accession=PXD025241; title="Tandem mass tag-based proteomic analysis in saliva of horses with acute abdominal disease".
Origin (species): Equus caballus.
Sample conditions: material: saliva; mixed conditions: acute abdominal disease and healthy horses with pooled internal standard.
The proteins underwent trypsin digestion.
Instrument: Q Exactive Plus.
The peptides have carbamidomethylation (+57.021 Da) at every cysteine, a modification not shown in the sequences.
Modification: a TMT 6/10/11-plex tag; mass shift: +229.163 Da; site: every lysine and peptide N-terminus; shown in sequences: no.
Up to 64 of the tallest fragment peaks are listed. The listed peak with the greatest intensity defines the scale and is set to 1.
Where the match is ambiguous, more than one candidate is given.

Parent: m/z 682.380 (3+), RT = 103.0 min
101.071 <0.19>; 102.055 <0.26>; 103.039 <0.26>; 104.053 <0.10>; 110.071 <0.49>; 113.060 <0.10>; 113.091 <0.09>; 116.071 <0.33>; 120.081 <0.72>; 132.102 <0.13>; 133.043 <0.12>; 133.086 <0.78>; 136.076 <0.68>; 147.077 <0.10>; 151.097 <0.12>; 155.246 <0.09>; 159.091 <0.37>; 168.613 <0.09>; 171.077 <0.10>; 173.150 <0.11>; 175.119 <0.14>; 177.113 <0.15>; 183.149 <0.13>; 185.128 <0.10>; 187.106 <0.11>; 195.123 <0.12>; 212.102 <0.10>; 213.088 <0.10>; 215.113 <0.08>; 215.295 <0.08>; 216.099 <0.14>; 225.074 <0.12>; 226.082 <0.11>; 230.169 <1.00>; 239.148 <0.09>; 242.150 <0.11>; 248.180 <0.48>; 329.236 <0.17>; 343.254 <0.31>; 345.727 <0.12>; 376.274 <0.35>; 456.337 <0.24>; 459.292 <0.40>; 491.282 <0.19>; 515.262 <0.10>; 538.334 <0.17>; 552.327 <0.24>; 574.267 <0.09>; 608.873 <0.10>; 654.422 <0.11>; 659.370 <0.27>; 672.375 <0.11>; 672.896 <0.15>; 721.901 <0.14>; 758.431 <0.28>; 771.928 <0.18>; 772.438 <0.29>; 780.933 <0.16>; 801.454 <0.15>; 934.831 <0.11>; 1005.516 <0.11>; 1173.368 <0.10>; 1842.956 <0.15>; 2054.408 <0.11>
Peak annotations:
- y1, 116.071
- b1, 343.254
- b2, 456.337
- b4^2, 345.727
- b6^2, 459.292
- b7^2, 552.327
- b8^2, 608.873
- b9^2, 672.896
- b11^2, 780.933
- y2-H2O, 212.102
- y2-NH3, 213.088
- b10-NH3^2, 721.901
- b11-H2O^2, 771.928
- imm Q, 101.071
- imm H, 110.071
- imm W, 159.091
- tag ion, 230.169
Rank 1: LIPHVQWIQDTIAANP [90%]
Monoisotopic mass: 2044.1309 Da
Share of listed intensity explained: 35%
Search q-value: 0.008
Order not fixed by the main ion series: P3-H4, V5-Q6, D10-T11, I12-N15